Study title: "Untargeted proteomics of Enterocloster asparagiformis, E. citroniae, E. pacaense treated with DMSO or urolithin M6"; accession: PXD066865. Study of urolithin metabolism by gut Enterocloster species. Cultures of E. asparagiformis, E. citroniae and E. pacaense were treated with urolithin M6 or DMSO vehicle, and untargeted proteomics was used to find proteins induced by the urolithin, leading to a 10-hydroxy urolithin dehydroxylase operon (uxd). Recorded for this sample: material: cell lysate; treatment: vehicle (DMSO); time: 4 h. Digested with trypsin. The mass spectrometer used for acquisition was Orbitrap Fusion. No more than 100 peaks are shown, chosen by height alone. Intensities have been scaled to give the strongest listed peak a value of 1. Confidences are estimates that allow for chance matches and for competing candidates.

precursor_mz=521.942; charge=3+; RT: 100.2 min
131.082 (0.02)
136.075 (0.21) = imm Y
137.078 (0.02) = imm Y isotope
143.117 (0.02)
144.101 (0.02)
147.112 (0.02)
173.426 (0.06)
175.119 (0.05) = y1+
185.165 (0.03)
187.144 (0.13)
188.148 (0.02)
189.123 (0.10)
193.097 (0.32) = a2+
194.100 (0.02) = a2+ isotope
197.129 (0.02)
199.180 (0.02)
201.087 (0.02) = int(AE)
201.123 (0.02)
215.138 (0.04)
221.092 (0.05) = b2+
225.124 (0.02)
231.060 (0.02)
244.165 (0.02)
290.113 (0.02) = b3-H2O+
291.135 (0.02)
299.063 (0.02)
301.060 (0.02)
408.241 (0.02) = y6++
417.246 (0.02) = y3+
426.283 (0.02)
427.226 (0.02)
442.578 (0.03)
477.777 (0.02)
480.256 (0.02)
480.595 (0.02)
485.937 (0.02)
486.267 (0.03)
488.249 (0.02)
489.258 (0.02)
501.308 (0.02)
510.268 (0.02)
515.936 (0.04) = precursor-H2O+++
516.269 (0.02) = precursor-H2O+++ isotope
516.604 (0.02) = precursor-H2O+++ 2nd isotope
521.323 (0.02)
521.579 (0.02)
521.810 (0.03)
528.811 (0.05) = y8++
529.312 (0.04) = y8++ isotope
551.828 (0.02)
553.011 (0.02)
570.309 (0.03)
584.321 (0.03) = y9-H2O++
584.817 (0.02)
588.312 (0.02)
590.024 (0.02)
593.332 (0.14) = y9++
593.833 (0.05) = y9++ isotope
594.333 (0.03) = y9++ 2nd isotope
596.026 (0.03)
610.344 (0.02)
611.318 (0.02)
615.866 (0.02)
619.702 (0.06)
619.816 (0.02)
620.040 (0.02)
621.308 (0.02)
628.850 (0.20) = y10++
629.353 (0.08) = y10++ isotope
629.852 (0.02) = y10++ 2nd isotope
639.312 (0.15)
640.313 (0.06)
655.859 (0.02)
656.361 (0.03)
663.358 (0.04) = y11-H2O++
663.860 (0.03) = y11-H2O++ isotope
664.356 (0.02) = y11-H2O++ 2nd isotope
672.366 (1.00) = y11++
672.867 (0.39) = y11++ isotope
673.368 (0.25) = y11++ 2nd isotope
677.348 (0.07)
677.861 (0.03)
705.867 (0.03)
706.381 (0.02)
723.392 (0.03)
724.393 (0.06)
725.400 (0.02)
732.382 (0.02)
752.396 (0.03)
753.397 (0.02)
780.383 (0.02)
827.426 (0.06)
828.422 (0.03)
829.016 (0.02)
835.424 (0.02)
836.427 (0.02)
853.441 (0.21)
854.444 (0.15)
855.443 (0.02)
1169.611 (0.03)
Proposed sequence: GYSAEQIREILER
Est. probability: 0.99
Chemical formula: C67H110N20O23
Monoisotopic mass: 1562.8053 Da
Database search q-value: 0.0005
Protein's organism: [Clostridium] asparagiforme
Neutral mass: 1562.804 Da